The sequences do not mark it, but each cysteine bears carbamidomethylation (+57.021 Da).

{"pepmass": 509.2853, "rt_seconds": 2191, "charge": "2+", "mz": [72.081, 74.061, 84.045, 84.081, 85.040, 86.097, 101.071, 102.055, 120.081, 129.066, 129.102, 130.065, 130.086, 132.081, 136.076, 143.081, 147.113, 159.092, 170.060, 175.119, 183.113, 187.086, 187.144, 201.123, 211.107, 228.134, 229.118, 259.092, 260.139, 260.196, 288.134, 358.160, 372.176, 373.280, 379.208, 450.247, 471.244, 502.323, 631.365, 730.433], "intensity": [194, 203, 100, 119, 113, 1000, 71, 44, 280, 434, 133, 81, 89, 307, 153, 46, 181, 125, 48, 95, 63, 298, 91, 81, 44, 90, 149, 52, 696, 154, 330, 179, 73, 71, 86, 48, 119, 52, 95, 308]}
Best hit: TWVEELLK (confident, 99%)
Mods: none | Molecular formula: C48H76N10O14 | Calculated monoisotopic mass: 1016.5542 Da | Intensity explained: 67% | Cleavages seen: 6 of 7 | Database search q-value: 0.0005 | Neutral mass: 1016.556 Da | Residues the ladder does not order: T1-W2
Peak assignments:
72.081: immonium V
74.061: a1
84.045: immonium E-18
84.081: immonium K-17
86.097: immonium L/I
102.055: immonium E
129.102: y1-18
130.086: y1-17
147.113: y1
159.092: immonium W
201.123: int. VE-28
211.107: int. VE-18
229.118: int. VE
259.092: int. EE
260.139: a2
260.196: y2
288.134: b2
358.160: int. VEE
372.176: int. EEL
373.280: y3
450.247: y7-17(2+)
471.244: int. VEEL
502.323: y4
631.365: y5
730.433: y6

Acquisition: The enzyme used for digestion was trypsin. Spectra were acquired by HCD fragmentation; the instrument was Q Exactive.